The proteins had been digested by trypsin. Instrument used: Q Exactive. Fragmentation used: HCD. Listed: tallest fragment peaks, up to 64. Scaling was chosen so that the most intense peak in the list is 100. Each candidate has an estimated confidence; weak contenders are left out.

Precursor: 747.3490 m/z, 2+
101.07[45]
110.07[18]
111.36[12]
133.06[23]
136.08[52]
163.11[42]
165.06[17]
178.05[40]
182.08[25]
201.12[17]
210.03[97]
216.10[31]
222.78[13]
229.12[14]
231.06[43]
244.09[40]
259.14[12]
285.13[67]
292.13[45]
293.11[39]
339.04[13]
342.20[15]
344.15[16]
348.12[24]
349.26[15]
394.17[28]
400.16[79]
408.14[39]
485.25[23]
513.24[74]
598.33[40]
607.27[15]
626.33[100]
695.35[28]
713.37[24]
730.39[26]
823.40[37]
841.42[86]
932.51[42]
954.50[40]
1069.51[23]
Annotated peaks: 182.08 y1 +Y | 285.13 b2 +FH | 400.16 b3 +D | 513.24 b4 +L | 626.33 b5 +L | 713.37 b6 +S | 841.42 b7 +Q | 954.50 b8 +L | 292.13 y2-H2O | 293.11 y2-NH3 | 408.14 y3-NH3 | 695.35 b6-H2O | 823.40 b7-H2O | 485.25 a4 | 598.33 a5 | 201.12 internal LS | 216.10 internal SQ | 229.12 internal DL | 231.06 internal DD | 244.09 internal DQ | 344.15 internal LDD | 101.07 immonium Q | 110.07 immonium H | 136.08 immonium Y
Sequence: FHDLLSQLDDQY
Match confidence: confident
PTMs: none; Formula: C67H96N16O23; Calculated monoisotopic mass: 1492.6834 Da; Precursor mass error: +0.0 ppm; Intensity explained: 69%; Cleavages seen: 8 of 11; Taxon: Homo sapiens; Precursor neutral mass: 1492.683 Da; Order taken from the database: F1-H2, D9-Q11